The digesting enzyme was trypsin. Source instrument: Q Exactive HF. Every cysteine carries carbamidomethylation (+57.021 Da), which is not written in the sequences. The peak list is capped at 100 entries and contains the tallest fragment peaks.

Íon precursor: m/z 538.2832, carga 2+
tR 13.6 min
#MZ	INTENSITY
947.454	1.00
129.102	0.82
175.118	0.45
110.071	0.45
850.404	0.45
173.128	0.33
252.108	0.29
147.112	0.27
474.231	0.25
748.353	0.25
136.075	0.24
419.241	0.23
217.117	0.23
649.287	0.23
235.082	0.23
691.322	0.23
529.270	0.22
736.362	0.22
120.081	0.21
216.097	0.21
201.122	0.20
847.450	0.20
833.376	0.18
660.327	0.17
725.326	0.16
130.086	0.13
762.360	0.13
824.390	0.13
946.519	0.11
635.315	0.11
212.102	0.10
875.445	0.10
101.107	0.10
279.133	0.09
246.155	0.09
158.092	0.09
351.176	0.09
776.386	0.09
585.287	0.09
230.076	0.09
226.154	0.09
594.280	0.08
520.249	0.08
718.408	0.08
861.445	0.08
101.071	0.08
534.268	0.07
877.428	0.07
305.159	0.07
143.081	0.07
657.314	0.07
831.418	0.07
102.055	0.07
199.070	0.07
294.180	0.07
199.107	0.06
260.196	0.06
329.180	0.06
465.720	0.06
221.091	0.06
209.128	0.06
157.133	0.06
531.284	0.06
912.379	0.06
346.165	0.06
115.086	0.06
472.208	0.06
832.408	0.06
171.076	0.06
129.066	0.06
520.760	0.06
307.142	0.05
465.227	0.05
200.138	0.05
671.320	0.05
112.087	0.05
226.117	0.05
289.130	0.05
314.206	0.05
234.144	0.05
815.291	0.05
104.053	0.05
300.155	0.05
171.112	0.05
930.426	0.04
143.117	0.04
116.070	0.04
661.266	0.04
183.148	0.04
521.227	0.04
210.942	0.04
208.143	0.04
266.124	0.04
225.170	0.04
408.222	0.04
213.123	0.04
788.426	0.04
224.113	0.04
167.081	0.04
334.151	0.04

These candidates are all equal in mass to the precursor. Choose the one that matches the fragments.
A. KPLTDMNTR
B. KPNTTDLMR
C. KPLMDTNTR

Candidate B, KPNTTDLMR. How many b and y ions does each candidate match? 5 for A, 10 for B and 5 for C.

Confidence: high
Peak identities:
a_1: 101.107
immonium M: 104.053
immonium R-NH3: 112.087
y_1-NH3: 158.092
y_1: 175.118
b_2-H2O: 208.143
b_2-NH3: 209.128
b_2: 226.154
y_2-NH3: 289.130
y_3: 419.241
y_8-H2O++: 465.227
y_8-NH3++: 465.720
y_8++: 474.231
precursor-H2O++: 529.270
y_4: 534.268
y_5: 635.315
b_6: 657.314
y_6: 736.362
y_7-NH3: 833.376
y_7: 850.404
y_8-NH3: 930.426
y_8: 947.454